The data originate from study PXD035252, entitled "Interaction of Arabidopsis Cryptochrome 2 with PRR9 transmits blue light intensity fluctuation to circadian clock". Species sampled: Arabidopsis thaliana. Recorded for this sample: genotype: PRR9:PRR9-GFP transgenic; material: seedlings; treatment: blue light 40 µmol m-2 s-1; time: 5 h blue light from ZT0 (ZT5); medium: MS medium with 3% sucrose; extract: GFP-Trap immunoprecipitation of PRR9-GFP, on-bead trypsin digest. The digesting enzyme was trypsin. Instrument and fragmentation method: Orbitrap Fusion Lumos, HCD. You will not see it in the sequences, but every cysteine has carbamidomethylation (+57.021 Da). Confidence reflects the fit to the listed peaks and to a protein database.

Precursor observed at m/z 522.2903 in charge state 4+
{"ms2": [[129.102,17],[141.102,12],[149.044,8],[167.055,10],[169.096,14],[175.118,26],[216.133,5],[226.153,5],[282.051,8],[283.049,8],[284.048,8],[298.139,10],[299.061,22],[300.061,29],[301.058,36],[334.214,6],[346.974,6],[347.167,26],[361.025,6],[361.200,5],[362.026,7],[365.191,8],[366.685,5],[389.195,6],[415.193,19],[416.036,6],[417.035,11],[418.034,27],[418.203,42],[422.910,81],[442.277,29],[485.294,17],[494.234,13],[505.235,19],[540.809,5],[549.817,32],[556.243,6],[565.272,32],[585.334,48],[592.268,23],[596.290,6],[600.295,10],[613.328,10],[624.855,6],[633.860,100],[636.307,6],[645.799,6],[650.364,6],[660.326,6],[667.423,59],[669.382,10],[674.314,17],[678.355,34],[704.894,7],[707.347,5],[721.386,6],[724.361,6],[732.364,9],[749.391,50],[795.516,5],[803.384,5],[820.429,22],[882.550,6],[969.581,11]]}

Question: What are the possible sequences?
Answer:
#1 NLHEALAAPAESSKPKPGIR, 99%

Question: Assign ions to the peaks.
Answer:
y1	175.118
y4	442.277
y6	667.423
y6(2+)	334.214
y7	795.516
y8	882.550
y9	969.581
y9(2+)	485.294
y10(2+)	549.817
y11(2+)	585.334
y12(2+)	633.860
y12(3+)	422.910
y13(2+)	669.382
y14(2+)	704.894
b3	365.191
b4	494.234
b5	565.272
b6	678.355
b7	749.391
b8	820.429
y10-H2O(2+)	540.809
y12-H2O(2+)	624.855
b7-NH3	732.364
b7-NH3(2+)	366.685
a6	650.364
int. AP-CO	141.102
int. AP	169.096
int. SK	216.133
int. KP	226.153
int. PAE	298.139
int. PAESSK	600.295